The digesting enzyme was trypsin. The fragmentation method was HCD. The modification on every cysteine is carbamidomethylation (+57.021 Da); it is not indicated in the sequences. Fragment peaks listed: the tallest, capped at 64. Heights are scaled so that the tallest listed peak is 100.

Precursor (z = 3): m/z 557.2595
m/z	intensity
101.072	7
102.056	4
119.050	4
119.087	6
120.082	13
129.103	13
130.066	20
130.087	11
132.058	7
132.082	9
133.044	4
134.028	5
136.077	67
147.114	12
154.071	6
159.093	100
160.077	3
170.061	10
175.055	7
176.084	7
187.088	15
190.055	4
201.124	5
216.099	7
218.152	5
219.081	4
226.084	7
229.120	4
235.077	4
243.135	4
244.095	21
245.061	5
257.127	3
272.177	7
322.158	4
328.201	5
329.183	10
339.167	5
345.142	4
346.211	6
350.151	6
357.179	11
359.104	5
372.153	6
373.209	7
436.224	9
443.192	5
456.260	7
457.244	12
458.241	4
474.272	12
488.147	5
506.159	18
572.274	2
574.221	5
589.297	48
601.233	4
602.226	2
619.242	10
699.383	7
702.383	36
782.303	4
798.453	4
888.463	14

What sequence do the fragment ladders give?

Taking the precursor at m/z 557.2595 with its charge of 3+, we get a neutral mass of 1668.757 Da.

y ladder, starting at 19.018 for water plus a proton, read from the C-terminus:
y1 147.114: +128.096 = K
y2 218.152: +71.038 = A
y3 346.211: +128.059 = Q
y4 474.272: +128.061 = Q
y5 589.297: +115.025 = D
y6 702.383: +113.086 = L/I
y7 888.463: +186.080 = W
Intact peptide (MH+) less the final y ion: 781.30 = an unread stretch

b ions read from the N-terminal end; the starting point is a proton (1.007):
b? 506.159: +505.152 = an unread stretch
b? 619.242: +113.083 = L/I
b? 782.303: +163.061 = Y

Result: [505.152 Da]LYWLDQQAK, incomplete where a mass is shown. L = Leu or Ile.

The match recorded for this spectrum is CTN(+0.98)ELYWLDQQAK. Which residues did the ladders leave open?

C(+57.02)TN(+0.98)E accounts for the 505.152 gap (calc. 505.148).
Peptide mass: 1668.745 Da (calculated).

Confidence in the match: 99%
Annotated peaks: [(101.072, "immonium Q"), (102.056, "immonium E"), (129.103, "y1-H2O"), (130.087, "y1-NH3"), (133.044, "a1"), (136.077, "immonium Y"), (147.114, "y1"), (159.093, "immonium W"), (201.124, "y2-NH3"), (216.099, "internal DQ-CO"), (218.152, "y2"), (229.120, "internal LD"), (243.135, "internal EL"), (244.095, "internal DQ"), (257.127, "internal QQ"), (322.158, "internal YW-CO"), (328.201, "y3-H2O"), (329.183, "y3-NH3"), (346.211, "y3"), (350.151, "internal YW"), (357.179, "internal LDQ"), (359.104, "b3-H2O"), (372.153, "internal DQQ"), (436.224, "y7-NH3²⁺"), (443.192, "internal DQQA"), (456.260, "y4-H2O"), (457.244, "y4-NH3"), (474.272, "y4"), (488.147, "b4-H2O"), (506.159, "b4"), (572.274, "y5-NH3"), (589.297, "y5"), (601.233, "b5-H2O"), (619.242, "b5"), (702.383, "y6"), (782.303, "b6"), (888.463, "y7")]